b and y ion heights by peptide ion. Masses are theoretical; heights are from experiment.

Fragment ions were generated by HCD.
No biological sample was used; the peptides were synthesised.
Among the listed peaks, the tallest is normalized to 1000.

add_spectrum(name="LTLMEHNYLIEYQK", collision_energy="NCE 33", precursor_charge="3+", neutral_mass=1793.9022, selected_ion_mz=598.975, mz=np.array([147.113, 215.139, 275.171, 438.235, 567.277, 604.309, 680.361, 734.350, 790.893, 841.416, 1002.471, 1070.552]), height=np.array([1000, 837, 153, 290, 351, 386, 444, 346, 785, 660, 209, 301]), annotation=["y1+", "b2+", "y2+", "y3+", "y4+", "y9++", "y5+", "y11++", "y12++", "y13++", "b8+", "y8+"])

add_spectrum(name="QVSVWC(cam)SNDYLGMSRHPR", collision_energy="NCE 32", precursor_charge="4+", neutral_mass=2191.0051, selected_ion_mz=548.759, mz=np.array([137.082, 175.119, 228.134, 272.172, 315.166, 326.686, 392.206, 409.231, 414.235, 420.716, 477.259, 531.573, 558.790, 600.314, 616.304, 673.325, 716.841, 796.856, 889.896]), height=np.array([11, 81, 97, 93, 28, 14, 15, 74, 153, 372, 474, 22, 713, 66, 596, 523, 1000, 301, 79]), annotation=["y3+++", "y1+", "b2+", "y2+", "b3+", "y5++", "y6++", "y3+", "b4+", "y7++", "y8++", "y13+++", "y9++", "b5+", "y10++", "y11++", "y12++", "y13++", "y14++"])

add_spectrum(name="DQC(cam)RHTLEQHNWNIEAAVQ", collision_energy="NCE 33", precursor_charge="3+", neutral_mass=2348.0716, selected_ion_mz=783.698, mz=np.array([147.076, 244.093, 246.145, 653.291, 710.313, 803.352, 860.374, 916.916, 981.437, 1016.956, 1052.474]), height=np.array([1000, 38, 114, 73, 175, 115, 531, 242, 318, 179, 149]), annotation=["y1+", "b2+", "y2+", "b10++", "b11++", "b12++", "b13++", "b14++", "b15++", "b16++", "b17++"])

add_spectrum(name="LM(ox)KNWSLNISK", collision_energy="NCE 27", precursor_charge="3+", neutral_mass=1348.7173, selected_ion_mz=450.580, mz=np.array([147.113, 195.114, 231.140, 234.145, 252.136, 261.127, 287.682, 345.176, 347.229, 388.692, 424.237, 445.234, 461.272, 502.255, 503.265, 545.306, 558.797, 574.356, 602.313, 618.824, 661.388, 689.344, 776.376, 847.467, 889.460, 961.510, 1003.503, 1089.605]), height=np.array([197, 10, 16, 480, 13, 113, 49, 105, 207, 105, 39, 203, 633, 97, 104, 420, 37, 764, 104, 1000, 505, 27, 75, 105, 12, 162, 45, 12]), annotation=["y1+", "b3++", "y4++", "y2+", "b4++", "b2+", "y5++", "b5++", "y3+", "b6++", "y7++", "b7++", "y4+", "b8++", "b4+", "y9++", "b9++", "y5+", "b10++", "y10++", "y6+", "b5+", "b6+", "y7+", "b7+", "y8+", "b8+", "y9+"])

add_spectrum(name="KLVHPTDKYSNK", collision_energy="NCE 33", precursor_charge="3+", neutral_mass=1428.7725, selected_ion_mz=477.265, mz=np.array([147.113, 242.186, 261.156, 348.188, 428.214, 476.740, 478.314, 511.251, 545.270, 639.346, 754.373, 855.421, 952.473]), height=np.array([469, 646, 117, 196, 164, 548, 548, 136, 422, 171, 259, 330, 1000]), annotation=["y1+", "b2+", "y2+", "y3+", "y7++", "y8++", "b4+", "y4+", "y9++", "y5+", "y6+", "y7+", "y8+"])

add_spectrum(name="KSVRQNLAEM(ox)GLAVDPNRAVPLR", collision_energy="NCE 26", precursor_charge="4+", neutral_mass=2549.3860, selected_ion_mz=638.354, mz=np.array([175.119, 288.203, 413.748, 449.267, 461.783, 505.277, 508.949, 513.788, 551.963, 568.830, 587.306, 604.349, 613.337, 615.817, 660.891, 672.359, 689.402, 707.877, 757.411, 762.919, 808.104, 814.925, 827.441, 862.959, 863.451, 1026.569]), height=np.array([80, 20, 59, 107, 1000, 24, 28, 98, 40, 61, 85, 209, 26, 71, 72, 100, 231, 42, 28, 143, 134, 347, 129, 57, 45, 30]), annotation=["y1+", "y2+", "b7++", "b8++", "y8++", "b14+++", "y14+++", "b9++", "y15+++", "y10++", "b10++", "y11++", "y17+++", "b11++", "y12++", "b12++", "y13++", "b13++", "b14++", "y14++", "y22+++", "b15++", "y15++", "y16++", "b16++", "b9+"])

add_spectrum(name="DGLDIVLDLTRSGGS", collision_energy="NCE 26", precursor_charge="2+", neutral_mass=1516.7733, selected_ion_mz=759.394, mz=np.array([106.050, 163.071, 173.056, 220.093, 286.140, 307.125, 401.167, 463.226, 502.772, 514.251, 559.314, 564.274, 606.335, 613.319, 649.851, 673.370, 677.358, 678.362, 706.873, 726.403, 792.385, 841.430, 905.469, 954.514, 1004.537, 1055.562, 1117.621, 1211.663, 1232.648, 1298.695, 1355.717, 1412.738]), height=np.array([15, 50, 32, 21, 197, 164, 837, 268, 12, 573, 9, 346, 18, 455, 12, 6, 229, 62, 37, 147, 631, 84, 1000, 52, 851, 36, 142, 134, 159, 27, 11, 4]), annotation=["y1+", "y2+", "b2+", "y3+", "b3+", "y4+", "b4+", "y5+", "y10++", "b5+", "y11++", "y6+", "b11++", "b6+", "b12++", "y13++", "y7+", "b13++", "b14++", "b7+", "y8+", "b8+", "y9+", "b9+", "y10+", "b10+", "y11+", "b11+", "y12+", "b12+", "b13+", "b14+"])

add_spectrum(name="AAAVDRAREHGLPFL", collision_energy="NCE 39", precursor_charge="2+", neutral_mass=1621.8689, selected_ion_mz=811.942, mz=np.array([132.102, 143.081, 214.119, 279.170, 313.187, 376.223, 406.230, 428.214, 470.752, 539.281, 567.792, 584.315, 598.338, 624.334, 655.352, 672.860, 683.388, 746.394, 776.423, 811.453, 812.430, 968.531, 1039.568, 1134.576, 1247.660]), height=np.array([59, 763, 929, 890, 234, 968, 144, 62, 125, 197, 663, 225, 592, 255, 88, 124, 93, 112, 127, 190, 1000, 74, 167, 87, 55]), annotation=["y1+", "b2+", "b3+", "y2+", "b4+", "y3+", "b8++", "b5+", "b9++", "b10++", "b11++", "b6+", "y10++", "b12++", "b7+", "b13++", "y6+", "b14++", "y14++", "b8+", "y7+", "y8+", "y9+", "b11+", "b12+"])